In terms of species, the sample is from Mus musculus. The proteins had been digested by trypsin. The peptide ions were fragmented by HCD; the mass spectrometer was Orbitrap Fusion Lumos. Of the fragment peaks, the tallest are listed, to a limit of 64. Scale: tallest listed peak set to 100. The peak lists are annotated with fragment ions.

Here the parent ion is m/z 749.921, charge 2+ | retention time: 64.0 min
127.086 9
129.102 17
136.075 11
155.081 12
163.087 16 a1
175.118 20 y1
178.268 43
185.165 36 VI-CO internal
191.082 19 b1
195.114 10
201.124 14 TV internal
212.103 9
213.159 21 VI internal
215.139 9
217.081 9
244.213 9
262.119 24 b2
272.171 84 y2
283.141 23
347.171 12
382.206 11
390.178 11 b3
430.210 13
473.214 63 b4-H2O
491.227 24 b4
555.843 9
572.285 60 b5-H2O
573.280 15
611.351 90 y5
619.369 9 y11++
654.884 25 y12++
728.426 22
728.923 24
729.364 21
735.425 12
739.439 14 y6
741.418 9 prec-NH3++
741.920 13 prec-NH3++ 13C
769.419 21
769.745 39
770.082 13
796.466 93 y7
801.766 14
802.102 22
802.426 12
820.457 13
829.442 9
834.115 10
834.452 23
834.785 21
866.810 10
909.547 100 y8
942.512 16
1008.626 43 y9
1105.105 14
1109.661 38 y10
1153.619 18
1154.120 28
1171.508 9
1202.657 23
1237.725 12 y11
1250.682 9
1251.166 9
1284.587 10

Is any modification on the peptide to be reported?
Yes, list carbamylation on the N-terminus.

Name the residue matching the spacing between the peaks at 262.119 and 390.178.
A residue mass of 128.059, that of glutamine (Q), matches the observed gap of 128.059.

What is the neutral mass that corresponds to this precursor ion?
Take the m/z, subtract 1.00728, multiply what remains by 2, and you get 1497.827 Da.

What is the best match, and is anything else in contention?
[+43.0058]-FAQTVIGKPIEPR (strong)

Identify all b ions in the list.
b1, b2, b3 and b4.

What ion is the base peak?
m/z 909.547 represents y8, namely the last 8 residues (IGKPIEPR), charge 1+.